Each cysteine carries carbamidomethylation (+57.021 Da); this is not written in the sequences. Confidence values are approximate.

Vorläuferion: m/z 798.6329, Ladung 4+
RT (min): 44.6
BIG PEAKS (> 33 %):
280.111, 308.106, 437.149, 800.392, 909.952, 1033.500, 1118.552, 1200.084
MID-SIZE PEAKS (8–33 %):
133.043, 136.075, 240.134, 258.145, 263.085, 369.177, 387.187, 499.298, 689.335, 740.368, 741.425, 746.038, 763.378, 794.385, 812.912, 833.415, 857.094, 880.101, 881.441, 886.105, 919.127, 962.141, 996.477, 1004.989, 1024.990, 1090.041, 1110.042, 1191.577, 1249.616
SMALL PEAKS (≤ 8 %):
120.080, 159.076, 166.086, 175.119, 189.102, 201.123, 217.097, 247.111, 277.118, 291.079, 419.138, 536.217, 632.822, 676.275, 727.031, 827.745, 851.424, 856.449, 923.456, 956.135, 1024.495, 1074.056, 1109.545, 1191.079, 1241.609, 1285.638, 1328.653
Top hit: CFEVSAVYGLGW[Trp->Kynurenin]GHVFNHRDDLEPINR
Conf.: 90%
Next best: none found
PTMs: oxidation to kynurenine on W12
Elemental formula: C142H207N41O42S
Calculated mass: 3190.5043 Da
Mass error: -0.6 ppm
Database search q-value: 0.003
What each peak is: 120.080 [imm. F], 133.043 [a1], 136.075 [imm. Y], 159.076 [int SA], 175.119 [y1], 240.134 [int VSA-H2O], 258.145 [int VSA], 277.118 [int FE], 280.111 [a2], 308.106 [b2], 387.187 [int EVSA], 419.138 [b3-H2O], 437.149 [b3], 499.298 [y4], 536.217 [b4], 632.822 [y10^2], 676.275 [b6-H2O], 689.335 [y17^3], 727.031 [y18^3], 741.425 [y6], 746.038 [y19^3], 763.378 [y12^2], 800.392 [y20^3], 812.912 [y13^2], 833.415 [y21^3], 856.449 [y7], 857.094 [y22^3], 881.441 [y14^2], 886.105 [y23^3], 909.952 [y15^2], 919.127 [y24^3], 962.141 [y25^3], 996.477 [y16-NH3^2], 1004.989 [y16^2], 1024.495 [y17-H2O^2], 1024.990 [y17-NH3^2], 1033.500 [y17^2], 1090.041 [y18^2], 1109.545 [y19-H2O^2], 1110.042 [y19-NH3^2], 1118.552 [y19^2], 1191.079 [y20-H2O^2], 1191.577 [y20-NH3^2], 1200.084 [y20^2], 1249.616 [y21^2], 1328.653 [y23^2]

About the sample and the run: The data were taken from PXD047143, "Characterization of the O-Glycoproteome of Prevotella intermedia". Sample from Prevotella intermedia ATCC 25611 = DSM 20706. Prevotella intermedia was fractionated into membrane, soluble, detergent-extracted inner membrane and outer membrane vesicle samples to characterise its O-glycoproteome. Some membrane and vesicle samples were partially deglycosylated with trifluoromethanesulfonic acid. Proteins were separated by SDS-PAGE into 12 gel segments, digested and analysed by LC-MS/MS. Sample conditions: strain: ATCC 25611. Digestion of the proteins employed trypsin. Analysis was carried out on Orbitrap Fusion Lumos.